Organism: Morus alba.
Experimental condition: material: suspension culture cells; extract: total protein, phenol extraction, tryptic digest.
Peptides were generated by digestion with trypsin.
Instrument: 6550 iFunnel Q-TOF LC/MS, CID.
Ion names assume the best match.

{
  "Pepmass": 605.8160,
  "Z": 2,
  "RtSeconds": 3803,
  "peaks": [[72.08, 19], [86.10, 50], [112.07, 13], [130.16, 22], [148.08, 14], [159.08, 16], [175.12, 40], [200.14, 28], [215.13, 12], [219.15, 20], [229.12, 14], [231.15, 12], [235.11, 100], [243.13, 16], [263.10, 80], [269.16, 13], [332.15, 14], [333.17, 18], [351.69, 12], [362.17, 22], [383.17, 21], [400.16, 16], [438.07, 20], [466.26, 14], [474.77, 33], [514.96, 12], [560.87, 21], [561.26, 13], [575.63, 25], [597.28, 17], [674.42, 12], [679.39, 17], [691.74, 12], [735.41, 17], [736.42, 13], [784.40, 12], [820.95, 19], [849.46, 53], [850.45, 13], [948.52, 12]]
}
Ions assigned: [(175.12, "y1"), (735.41, "y6"), (849.46, "y7"), (948.52, "y8"), (474.77, "y8^2"), (263.10, "b2"), (362.17, "b3"), (466.26, "y8-NH3^2"), (235.11, "a2"), (72.08, "V immonium"), (86.10, "L/I immonium")]
Peptide call: DFVNGYNLLR (90%)
Calculated monoisotopic mass: 1209.6142 Da
Cleavages seen: 4 of 9
Protein: UBA domain-containing protein (L484_011477, W9RG95)
Precursor neutral mass: 1209.617 Da